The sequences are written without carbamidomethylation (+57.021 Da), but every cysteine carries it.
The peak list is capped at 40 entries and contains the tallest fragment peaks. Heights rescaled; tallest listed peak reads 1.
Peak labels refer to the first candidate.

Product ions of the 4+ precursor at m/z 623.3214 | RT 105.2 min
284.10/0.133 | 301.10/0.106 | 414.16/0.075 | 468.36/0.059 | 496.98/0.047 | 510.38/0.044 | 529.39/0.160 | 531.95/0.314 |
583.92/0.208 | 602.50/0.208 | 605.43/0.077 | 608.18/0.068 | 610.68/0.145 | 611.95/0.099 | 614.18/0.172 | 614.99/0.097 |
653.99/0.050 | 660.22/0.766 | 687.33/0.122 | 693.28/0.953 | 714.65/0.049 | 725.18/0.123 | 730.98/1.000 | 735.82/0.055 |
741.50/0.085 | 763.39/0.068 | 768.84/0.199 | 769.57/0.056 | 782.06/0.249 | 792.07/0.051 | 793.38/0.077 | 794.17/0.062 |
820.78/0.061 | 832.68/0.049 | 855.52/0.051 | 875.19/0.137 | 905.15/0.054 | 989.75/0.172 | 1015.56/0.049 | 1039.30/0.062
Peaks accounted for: 284.10 = b(2)-NH3, 301.10 = b(2), 414.16 = b(3), 510.38 = y(13)^3, 529.39 = y(14)^3, 531.95 = y(9)^2, 583.92 = y(15)^3, 614.18 = b(5), 660.22 = y(17)^3, 693.28 = y(18)^3, 730.98 = y(19)^3, 741.50 = b(13)-H2O^2 or b(19)^3, 763.39 = y(6)-H2O, 768.84 = y(20)^3, 793.38 = y(14)^2, 855.52 = b(15)^2, 875.19 = y(15)^2, 989.75 = y(17)^2, 1039.30 = y(18)^2
Rank 1: WNIVTQYGTHIDAPIHFVENK(+8.01)
Conf.: 99%
Formula: C109[13C]6H168N28[15N]2O32 | Calculated monoisotopic mass: 2489.2583 Da | Error: -0.7 ppm | Intensity explained: 72% | Cleavages seen: 10 of 20 | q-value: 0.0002 | From protein: Uncharacterized protein (NWMN_0347, A0A0H3K6W6) | Protein positions: 56-76 | Organism: Staphylococcus aureus | Neutral mass: 2489.256 Da | Order not shown by the fragments: T9-D12, A13-I15, H16-K21

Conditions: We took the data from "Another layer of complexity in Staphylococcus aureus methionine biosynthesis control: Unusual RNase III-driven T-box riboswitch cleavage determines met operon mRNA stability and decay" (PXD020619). The sample was prepared from Staphylococcus aureus subsp. aureus str. Newman. Digestion protease: trypsin. Frag. method: CID. Fragments were measured at unit resolution, so match them within 0.5 m/z.